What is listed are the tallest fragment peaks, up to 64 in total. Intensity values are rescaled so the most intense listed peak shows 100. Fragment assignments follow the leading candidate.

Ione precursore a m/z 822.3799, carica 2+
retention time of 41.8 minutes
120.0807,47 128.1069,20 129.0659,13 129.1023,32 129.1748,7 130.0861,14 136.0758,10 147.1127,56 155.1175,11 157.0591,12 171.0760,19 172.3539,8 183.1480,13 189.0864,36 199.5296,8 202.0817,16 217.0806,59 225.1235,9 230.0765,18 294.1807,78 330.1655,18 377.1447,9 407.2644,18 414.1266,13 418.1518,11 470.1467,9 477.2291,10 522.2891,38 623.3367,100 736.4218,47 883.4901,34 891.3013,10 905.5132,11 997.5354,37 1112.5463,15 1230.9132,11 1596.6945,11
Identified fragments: [(147.1127, "y1"), (294.1807, "y2"), (407.2644, "y3"), (522.2891, "y4"), (623.3367, "y5"), (736.4218, "y6"), (883.4901, "y7"), (997.5354, "y8"), (1112.5463, "y9"), (217.0806, "b2"), (418.1518, "b4"), (129.1023, "y1-H2O"), (130.0861, "y1-NH3"), (891.3013, "b8-NH3"), (189.0864, "a2"), (202.0817, "int NS"), (230.0765, "int DN"), (330.1655, "int ITD"), (377.1447, "int DNF"), (120.0807, "imm. F")]
Peptide call: TDNSNDNFITDLFK (confidence 0.99)
Chemical formula: C71H106N18O27
Calculated mass: 1642.7475 Da
Precursor error: -1.4 ppm
Bonds covered: 11 of 13
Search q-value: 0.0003
Protein: Ubiquitin carboxyl-terminal hydrolase 9 (UBP9, P39967)

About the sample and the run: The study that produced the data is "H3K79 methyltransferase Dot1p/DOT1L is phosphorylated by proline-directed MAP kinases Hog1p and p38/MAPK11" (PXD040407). Taxonomy: Saccharomyces cerevisiae. Peptides analysed by nano-LC-MS/MS with HCD on an Orbitrap (Q Exactive). The sample: material: purified Dot1p protein (gel band). Digestion: trypsin. Spectrometer: Q Exactive HF.